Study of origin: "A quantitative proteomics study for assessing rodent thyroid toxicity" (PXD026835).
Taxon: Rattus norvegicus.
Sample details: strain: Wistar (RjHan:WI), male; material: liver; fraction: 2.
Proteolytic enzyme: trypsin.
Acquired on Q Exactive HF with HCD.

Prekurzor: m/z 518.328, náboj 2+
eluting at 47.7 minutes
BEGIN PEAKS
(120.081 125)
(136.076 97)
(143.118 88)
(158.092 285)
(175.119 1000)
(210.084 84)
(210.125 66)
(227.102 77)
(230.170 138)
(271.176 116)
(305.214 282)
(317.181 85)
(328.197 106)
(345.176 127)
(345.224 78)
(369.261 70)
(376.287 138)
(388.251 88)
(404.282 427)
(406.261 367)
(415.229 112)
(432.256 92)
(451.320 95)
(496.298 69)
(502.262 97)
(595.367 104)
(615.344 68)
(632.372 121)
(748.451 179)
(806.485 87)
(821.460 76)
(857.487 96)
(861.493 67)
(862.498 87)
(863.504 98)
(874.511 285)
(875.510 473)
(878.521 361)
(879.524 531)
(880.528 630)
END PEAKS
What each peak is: 175.12 y(1) | 404.28 b(1) | 158.09 y(1)-NH3 | 305.21 tag ion | 748.45 b(5) | 376.29 a(1) | 345.18 internal-ISSG | 632.37 y(6) | 271.18 y(2)-NH3 | 415.23 y(4)-NH3 | 328.20 y(3)-NH3 | 502.26 y(5)-NH3 | 432.26 y(4) | 345.22 y(3) | 615.34 y(6)-NH3
Peptide call: [TMTpro]-VISSGLR
Confidence in the match: firm
Modifications: a TMTpro tag on the N-terminus | Calculated monoisotopic mass: 1034.6409 Da | Intensity explained: 43% | Observed mass: 1034.641 Da | Order taken from the database: I2-S3